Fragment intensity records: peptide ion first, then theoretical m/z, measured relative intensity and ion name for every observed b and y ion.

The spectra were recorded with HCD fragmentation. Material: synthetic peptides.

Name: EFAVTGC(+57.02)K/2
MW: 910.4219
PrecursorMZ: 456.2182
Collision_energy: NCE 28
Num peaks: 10
147.113 4 y1
277.118 8 b2
282.644 4 y5^2
307.143 6 y2
348.155 4 b3
364.165 24 y3
465.213 100 y4
564.281 31 y5
635.318 45 y6
782.387 2 y7

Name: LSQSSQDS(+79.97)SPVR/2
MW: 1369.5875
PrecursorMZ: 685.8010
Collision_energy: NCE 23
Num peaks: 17
175.119 22 y1
201.123 12 b2
329.182 21 b3
371.240 42 y3
416.214 28 b4
458.272 21 y4
503.246 11 b5
585.743 96 y10^2
625.271 28 y5
629.259 82 y11^2
631.305 9 b6
740.297 26 y6
746.332 18 b7
868.356 14 y7
955.388 68 y8
1042.420 100 y9
1196.483 12 b11

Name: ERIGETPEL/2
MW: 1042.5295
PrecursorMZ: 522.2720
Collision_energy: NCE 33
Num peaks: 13
132.102 31 y1
261.145 4 y2
286.151 6 b2
343.677 3 b6^2
358.197 39 y3
392.203 5 b7^2
399.235 1 b3
456.257 5 b4
459.245 4 y4
585.299 36 b5
686.347 100 b6
783.400 2 b7
912.442 53 b8

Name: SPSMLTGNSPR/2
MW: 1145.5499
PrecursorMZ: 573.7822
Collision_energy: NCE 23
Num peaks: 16
185.092 25 b2
272.124 19 b3
272.172 10 y2
359.204 8 y3
372.704 3 y7^2
403.165 20 b4
473.247 11 y4
481.740 9 y9^2
516.249 36 b5
530.268 95 y5
617.296 16 b6
631.316 100 y6
744.400 69 y7
788.361 2 b8
875.440 27 y8
962.472 39 y9